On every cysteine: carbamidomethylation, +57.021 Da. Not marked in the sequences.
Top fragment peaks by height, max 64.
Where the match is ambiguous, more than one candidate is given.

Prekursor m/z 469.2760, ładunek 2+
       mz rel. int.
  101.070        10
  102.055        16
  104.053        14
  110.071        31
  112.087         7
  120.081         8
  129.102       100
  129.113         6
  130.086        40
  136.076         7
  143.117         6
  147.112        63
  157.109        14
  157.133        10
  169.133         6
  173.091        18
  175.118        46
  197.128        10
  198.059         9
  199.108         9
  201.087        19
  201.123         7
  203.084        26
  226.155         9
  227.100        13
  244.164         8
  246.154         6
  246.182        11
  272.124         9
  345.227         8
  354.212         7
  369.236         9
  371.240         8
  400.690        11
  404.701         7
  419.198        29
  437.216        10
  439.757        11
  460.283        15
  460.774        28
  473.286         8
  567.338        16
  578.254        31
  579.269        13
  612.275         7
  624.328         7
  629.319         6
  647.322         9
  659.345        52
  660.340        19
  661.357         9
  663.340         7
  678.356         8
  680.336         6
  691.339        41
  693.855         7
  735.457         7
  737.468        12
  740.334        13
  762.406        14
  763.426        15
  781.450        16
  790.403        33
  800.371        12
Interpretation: AEAVHAVLK (confidence 95%)
Theoretical neutral mass: 936.5393 Da | Precursor error: -1.9 ppm | Explained intensity: 34% | Cleavages seen: 4 of 8 | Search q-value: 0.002 | Protein: 15-oxoprostaglandin 13-reductase (Ptgr3, A0A8C2N5X5) | Position in protein: 226-234 | Observed mass: 936.537 Da
Peak annotations: 129.102 y1-H2O; 147.112 y1; 130.086 y1-NH3; 110.071 imm. H; 660.340 b7-H2O; 201.087 b2; 173.091 a2; 102.055 imm. E; 737.468 y7; 437.216 internal EAVH; 272.124 b3; 369.236 y7^2; 678.356 b7

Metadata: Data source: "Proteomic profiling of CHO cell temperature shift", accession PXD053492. In terms of species, the sample is from Cricetulus griseus. The proteins were cleaved with trypsin. Fragmentation: HCD; instrument: Orbitrap Eclipse.